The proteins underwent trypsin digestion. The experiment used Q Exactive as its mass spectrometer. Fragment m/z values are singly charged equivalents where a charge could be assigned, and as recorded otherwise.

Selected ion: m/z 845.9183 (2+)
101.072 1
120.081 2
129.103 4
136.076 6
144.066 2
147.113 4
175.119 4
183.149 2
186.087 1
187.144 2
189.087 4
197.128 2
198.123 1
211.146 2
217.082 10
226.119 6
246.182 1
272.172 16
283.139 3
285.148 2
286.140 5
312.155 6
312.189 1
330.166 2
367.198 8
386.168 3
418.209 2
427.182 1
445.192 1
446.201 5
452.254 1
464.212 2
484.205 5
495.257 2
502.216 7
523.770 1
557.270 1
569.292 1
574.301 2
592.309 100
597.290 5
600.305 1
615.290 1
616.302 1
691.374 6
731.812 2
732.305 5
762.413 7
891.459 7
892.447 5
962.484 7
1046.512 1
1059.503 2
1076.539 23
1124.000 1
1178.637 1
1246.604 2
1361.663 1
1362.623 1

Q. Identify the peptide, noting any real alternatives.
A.
* DTLDGINAEAVPQGYK (very strong, 99%)

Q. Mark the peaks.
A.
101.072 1 immonium Q
120.081 2 ?
129.103 4 y1-H2O
136.076 6 immonium Y
144.066 2 ?
147.113 4 y1
175.119 4 ?
183.149 2 ?
186.087 1 internal-NA
187.144 2 ?
189.087 4 a2
197.128 2 internal-VP
198.123 1 internal-PQ-CO
211.146 2 ?
217.082 10 b2
226.119 6 internal-PQ
246.182 1 ?
272.172 16 ?
283.139 3 internal-PQG
285.148 2 ?
286.140 5 internal-LDG
312.155 6 b3-H2O
312.189 1 ?
330.166 2 b3
367.198 8 y3
386.168 3 internal-NAEA
418.209 2 ?
427.182 1 b4-H2O
445.192 1 b4
446.201 5 internal-PQGY
452.254 1 ?
464.212 2 ?
484.205 5 b5-H2O
495.257 2 y4
502.216 7 b5
523.770 1 ?
557.270 1 ?
569.292 1 ?
574.301 2 ?
592.309 100 y5
597.290 5 b6-H2O
600.305 1 ?
615.290 1 b6
616.302 1 ?
691.374 6 y6
731.812 2 ?
732.305 5 ?
762.413 7 y7
891.459 7 y8
892.447 5 ?
962.484 7 y9
1046.512 1 ?
1059.503 2 y10-NH3
1076.539 23 y10
1124.000 1 ?
1178.637 1 ?
1246.604 2 ?
1361.663 1 y13
1362.623 1 ?

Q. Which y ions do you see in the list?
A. y1, y3, y4, y5, y6, y7, y8, y9, y10 and y13.

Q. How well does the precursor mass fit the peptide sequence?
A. The error is +0.6 ppm relative to the theoretical m/z of 845.9178.

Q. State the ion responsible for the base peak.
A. That peak, m/z 592.309, is y5: the last 5 residues (PQGYK), charge 1+.

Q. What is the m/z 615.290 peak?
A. m/z 615.290 is identified as b6, representing the first 6 residues (DTLDGI), charge 1+.